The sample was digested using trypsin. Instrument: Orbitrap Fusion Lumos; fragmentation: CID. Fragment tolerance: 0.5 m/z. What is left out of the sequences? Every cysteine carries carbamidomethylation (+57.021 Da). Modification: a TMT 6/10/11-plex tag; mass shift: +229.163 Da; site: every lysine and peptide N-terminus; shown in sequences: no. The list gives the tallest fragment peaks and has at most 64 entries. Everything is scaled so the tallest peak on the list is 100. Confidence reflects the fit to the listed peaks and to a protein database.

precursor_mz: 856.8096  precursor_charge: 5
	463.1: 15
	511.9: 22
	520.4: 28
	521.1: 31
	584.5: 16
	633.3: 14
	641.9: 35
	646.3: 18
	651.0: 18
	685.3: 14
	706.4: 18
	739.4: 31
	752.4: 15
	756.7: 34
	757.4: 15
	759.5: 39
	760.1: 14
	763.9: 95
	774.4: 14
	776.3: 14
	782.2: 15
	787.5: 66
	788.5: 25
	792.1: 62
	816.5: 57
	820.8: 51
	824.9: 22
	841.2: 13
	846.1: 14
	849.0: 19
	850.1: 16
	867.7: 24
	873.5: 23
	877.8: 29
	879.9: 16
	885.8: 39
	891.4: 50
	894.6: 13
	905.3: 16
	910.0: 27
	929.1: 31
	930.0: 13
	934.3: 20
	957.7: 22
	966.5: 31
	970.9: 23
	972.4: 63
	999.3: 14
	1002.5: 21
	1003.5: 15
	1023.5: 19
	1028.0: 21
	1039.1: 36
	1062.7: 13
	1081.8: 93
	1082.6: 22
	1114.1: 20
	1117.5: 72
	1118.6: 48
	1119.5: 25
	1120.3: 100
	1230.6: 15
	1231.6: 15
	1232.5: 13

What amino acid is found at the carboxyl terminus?
Arginine, R.

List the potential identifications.
ELNSNHDGADETSEKEQQEAIEHIDEVQNEIDR
Match confidence: 0.99

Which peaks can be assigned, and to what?
1117.5 y9+
787.5 b5+
891.4 b20+++
1118.6 y9+ iso1
641.9 b10++
929.1 b21+++
739.4 b16+++
520.4 b7++
788.5 b5+ iso1
873.5 y7+
1002.5 y8+
646.3 y5+
706.4 b11++
584.5 b9++
1003.5 y8+ iso1
1230.6 y10+
1231.6 y10+ iso1
774.4 y6+

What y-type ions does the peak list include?
y5, y6, y7, y8, y9 and y10.

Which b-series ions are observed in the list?
b5, b7, b9, b10, b11, b16, b20 and b21.

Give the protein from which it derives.
Isoform 2 of Protein SET (SET, Q01105-2), residues 12 to 44.